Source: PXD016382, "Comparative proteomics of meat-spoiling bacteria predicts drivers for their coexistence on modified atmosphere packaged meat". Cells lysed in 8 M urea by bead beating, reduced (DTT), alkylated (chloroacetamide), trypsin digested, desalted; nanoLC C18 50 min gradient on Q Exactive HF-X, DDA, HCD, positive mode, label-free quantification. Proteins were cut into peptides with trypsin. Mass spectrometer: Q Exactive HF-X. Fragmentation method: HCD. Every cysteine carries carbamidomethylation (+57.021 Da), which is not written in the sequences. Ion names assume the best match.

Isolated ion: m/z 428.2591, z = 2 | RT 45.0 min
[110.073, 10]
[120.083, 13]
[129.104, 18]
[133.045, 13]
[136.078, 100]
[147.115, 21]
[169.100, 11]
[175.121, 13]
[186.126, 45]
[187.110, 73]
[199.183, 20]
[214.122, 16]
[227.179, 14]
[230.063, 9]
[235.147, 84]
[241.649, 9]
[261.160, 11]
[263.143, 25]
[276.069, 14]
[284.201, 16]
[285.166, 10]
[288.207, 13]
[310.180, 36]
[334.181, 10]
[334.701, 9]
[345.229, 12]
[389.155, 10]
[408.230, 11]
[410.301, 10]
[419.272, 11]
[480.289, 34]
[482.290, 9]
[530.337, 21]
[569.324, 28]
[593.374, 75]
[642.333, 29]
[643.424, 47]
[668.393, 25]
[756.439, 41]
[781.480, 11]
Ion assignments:
  147.115 y1
  310.180 y2
  480.289 y4
  593.374 y5
  756.439 y6
  263.143 b2
  129.104 y1-H2O
  235.147 a2
  284.201 internal LGL
  334.181 internal YLG
  136.078 Imm-Y
Peptide matches:
- VYLGLYK [99%]
Modifications: none
Theoretical neutral mass: 854.4902 Da
Bond coverage: 5 of 6
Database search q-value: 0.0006
Source protein: Uncharacterized protein (CNY62_02905, A0A291BW23)
Protein positions: 652-658
Species: Brochothrix thermosphacta
Residues whose order the peaks leave open: G4-L5